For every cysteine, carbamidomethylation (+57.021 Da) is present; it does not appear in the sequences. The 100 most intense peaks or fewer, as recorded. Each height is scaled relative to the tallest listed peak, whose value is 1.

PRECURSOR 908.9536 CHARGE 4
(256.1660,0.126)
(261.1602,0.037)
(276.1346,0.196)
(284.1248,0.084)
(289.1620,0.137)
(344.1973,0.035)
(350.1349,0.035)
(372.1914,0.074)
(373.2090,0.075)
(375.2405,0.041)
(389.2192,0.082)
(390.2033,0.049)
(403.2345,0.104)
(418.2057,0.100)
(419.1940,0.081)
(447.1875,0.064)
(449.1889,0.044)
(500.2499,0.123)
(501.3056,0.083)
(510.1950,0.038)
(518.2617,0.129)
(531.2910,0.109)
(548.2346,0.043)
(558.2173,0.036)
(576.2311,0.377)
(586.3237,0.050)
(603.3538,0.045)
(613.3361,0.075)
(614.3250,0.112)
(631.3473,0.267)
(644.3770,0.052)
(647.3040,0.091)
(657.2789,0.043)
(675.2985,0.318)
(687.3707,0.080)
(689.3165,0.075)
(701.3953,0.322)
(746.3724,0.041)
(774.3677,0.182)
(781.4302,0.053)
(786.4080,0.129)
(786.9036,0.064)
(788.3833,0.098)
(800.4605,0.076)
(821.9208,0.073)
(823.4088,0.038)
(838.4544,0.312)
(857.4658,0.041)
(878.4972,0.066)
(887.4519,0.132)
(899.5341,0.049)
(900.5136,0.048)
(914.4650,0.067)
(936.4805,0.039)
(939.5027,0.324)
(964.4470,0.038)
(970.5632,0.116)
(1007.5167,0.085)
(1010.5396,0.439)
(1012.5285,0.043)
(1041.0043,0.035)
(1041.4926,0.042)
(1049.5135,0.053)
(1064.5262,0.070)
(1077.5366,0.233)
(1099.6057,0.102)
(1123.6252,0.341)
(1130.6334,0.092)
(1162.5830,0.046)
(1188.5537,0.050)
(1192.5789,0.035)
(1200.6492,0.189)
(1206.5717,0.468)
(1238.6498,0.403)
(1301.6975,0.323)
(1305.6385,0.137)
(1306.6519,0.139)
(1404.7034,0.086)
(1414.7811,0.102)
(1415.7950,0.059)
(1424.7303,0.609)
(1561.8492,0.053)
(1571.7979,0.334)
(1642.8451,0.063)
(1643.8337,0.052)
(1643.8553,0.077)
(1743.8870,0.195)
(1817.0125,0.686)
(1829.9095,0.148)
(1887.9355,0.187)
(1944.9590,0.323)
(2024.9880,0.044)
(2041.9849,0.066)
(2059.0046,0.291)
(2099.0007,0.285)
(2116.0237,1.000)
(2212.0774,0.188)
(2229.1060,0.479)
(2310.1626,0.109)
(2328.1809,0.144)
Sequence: ELFQLPEGYEVVLGNGGSTAFWDIATHGLIENR
Confidence: 99%
Competing matches: -
Mods: none | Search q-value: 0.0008 | From protein: Phosphoserine aminotransferase (serC2, A0ABY3Z034) | Observed mass: 3631.785 Da | Stretches of unproven order: E1-F3, P6-G8, G17-S18, N32-R33
What each peak is: 261.16 int LF, 276.13 int FQ, 284.12 int PEG, 289.16 y2, 350.13 int EGY, 372.19 b3-H2O, 389.22 int LFQ, 390.20 b3, 418.21 y3, 447.19 int PEGY, 500.25 b4-H2O, 518.26 b4, 531.29 y4, 576.23 int PEGYE, 603.35 a5, 613.34 b5-H2O, 614.33 b5-NH3, 631.35 b5, 644.38 y5, 675.30 int PEGYEV, 701.40 y6, 786.41 y13 2+, 786.90 y13 2+ iso1, 821.92 y14 2+, 838.45 y7, 914.47 b8, 939.50 y8, 1010.54 y9, 1049.51 y20-H2O 2+, 1077.54 b9, 1123.63 y10, 1188.55 b10-H2O, 1206.57 b10, 1238.65 y11, 1305.64 b11, 1306.65 b11 iso1, 1404.70 b12, 1424.73 y12, 1571.80 y13, 1642.85 y14, 1643.86 y14 iso1, 1743.89 y15, 1887.94 y17, 1944.96 y18, 2041.98 y19-NH3, 2059.00 y19, 2099.00 y20-NH3, 2116.02 y20, 2212.08 y21-NH3, 2229.11 y21, 2310.16 y22-H2O, 2328.18 y22

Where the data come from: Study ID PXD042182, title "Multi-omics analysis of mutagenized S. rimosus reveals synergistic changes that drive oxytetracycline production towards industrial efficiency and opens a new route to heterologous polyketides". Taxonomy: Streptomyces rimosus subsp. rimosus. Multi-omics comparison of wild-type Streptomyces rimosus with a classical-mutagenesis oxytetracycline hyperproducer, and a derivative in which the oxytetracycline cluster was deleted, grown in mannitol minimal medium. Label-free proteomes were taken during the oxytetracycline production phase (24 h) in biological triplicates. The runs here are MaxQuant peak-list partitions that each contain spectra from all samples. Recorded for this sample: material: cells. Digestion was done with trypsin. The measurements were made on Q Exactive HF. The peak lists were processed by MaxQuant, which moves fragments of known charge to their 1+ m/z.